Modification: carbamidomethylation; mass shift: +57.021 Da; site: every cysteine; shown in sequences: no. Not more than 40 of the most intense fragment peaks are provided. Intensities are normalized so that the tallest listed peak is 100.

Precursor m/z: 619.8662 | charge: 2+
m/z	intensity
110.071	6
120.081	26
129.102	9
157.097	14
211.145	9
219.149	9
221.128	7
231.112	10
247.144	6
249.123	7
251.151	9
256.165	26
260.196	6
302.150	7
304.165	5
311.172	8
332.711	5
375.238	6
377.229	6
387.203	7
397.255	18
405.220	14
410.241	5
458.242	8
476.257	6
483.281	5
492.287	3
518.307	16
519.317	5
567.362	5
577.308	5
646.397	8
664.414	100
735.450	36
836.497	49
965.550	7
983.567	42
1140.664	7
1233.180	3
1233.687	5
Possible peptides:
1. VGVFTAPGLHLK [99%]
Mods: none
Chemical formula: C59H95N15O14
Calculated monoisotopic mass: 1237.7183 Da
Error: -0.4 ppm
Cleavages seen: 8 of 11
Organism: Homo sapiens
Precursor neutral mass: 1237.718 Da
Peak labels: y2 (260.196); y3 (397.255); y5 (567.362); y6 (664.414); y6^2 (332.711); y7 (735.450); y8 (836.497); y9 (983.567); y9^2 (492.287); b2 (157.097); b3 (256.165); y8-NH3^2 (410.241); y9-H2O (965.550); y9-H2O^2 (483.281); a2 (129.102); internal VF-CO (219.149); internal FT-CO (221.128); internal FT-H2O (231.112); internal VF (247.144); internal FT (249.123); internal LH (251.151); internal GVF (304.165); internal PGLHL (518.307); H immonium (110.071); F immonium (120.081)

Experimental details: The sample under study is from Homo sapiens. Fragmentation by HCD.